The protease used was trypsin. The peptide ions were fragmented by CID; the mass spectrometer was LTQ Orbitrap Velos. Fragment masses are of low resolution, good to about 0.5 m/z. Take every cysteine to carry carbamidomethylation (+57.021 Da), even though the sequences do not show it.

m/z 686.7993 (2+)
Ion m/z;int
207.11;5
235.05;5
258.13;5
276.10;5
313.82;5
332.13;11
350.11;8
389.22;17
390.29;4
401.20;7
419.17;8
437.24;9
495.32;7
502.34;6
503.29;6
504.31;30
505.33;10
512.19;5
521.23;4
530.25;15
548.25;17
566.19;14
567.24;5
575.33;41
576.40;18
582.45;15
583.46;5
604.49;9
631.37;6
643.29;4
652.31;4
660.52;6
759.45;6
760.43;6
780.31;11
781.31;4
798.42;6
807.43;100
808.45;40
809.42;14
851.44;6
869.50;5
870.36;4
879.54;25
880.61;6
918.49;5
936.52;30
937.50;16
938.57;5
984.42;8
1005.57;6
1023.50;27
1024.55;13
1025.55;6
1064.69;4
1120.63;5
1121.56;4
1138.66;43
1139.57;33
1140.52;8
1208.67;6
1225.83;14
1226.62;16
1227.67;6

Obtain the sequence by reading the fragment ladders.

Precursor at m/z 686.7993 and 2+, hence neutral mass 1371.584 Da.

y series, C-terminal residue first, counted from water plus a proton (19.018):
y2 276.10: +257.08 = tentatively A + W, or C(+57.02) + P, or E + K/Q, or R + T, order unknown
y3 389.22: +113.12 = L/I
y4 504.31: +115.09 = D
y5 575.33: +71.02 = A
y7 807.43: +232.10 = tentatively M + T, order unknown
y8 936.52: +129.09 = E
y9 1023.50: +86.98 = S
y10 1138.66: +115.16 = D
Intact peptide (MH+) less the final y ion: 233.93 = tentatively A + Y, or F + S, or H + P, or M(+15.99) + S, order unknown

b series, read from the N-terminus, starting from a proton (1.007):
b2 235.05: +234.04 = tentatively A + Y, or F + S, or H + P, or M(+15.99) + S, order unknown
b3 350.11: +115.06 = D
b4 437.24: +87.13 = S
b5 566.19: +128.95 = E
b7 798.42: +232.23 = tentatively M + T, order unknown
b8 869.50: +71.08 = A
b9 984.42: +114.92 = D
b11 1226.62: +242.20 = tentatively E + L/I, or K/Q + N, order unknown
Beyond the last b ion, up to the whole peptide (MH+, less water): 127.96 = K/Q

The complement of y 276.10 lies 129.12 from b 1226.62: E

Together the steps give [234.04 Da]DSE[232.23 Da]ADLE(K/Q), with each open stretch written as its mass. Each L may be isoleucine.

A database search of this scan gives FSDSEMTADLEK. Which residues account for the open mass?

FS accounts for the 234.04 gap (calc. 234.100).
MT accounts for the 232.23 gap (calc. 232.088).
The peptide's calculated mass is 1371.586 Da.

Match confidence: 0.99
Annotation: 276.10 [y2]; 389.22 [y3]; 504.31 [y4]; 575.33 [y5]; 807.43 [y7]; 936.52 [y8]; 1023.50 [y9]; 1138.66 [y10]; 235.05 [b2]; 350.11 [b3]; 437.24 [b4]; 566.19 [b5]; 798.42 [b7]; 869.50 [b8]; 984.42 [b9]; 1226.62 [b11]; 258.13 [y2-H2O]; 918.49 [y8-H2O]; 1005.57 [y9-H2O]; 1120.63 [y10-H2O]; 604.49 [y11-H2O^2+]; 332.13 [b3-H2O]; 419.17 [b4-H2O]; 548.25 [b5-H2O]; 780.31 [b7-H2O]; 851.44 [b8-H2O]; 207.11 [a2]; 390.29 [y3 isotope]; 505.33 [y4 isotope]; 567.24 [b5 isotope]; 576.40 [y5 isotope]; 808.45 [y7 isotope]; 937.50 [y8 isotope]; 1024.55 [y9 isotope]; 1139.57 [y10 isotope]; 1227.67 [b11 isotope]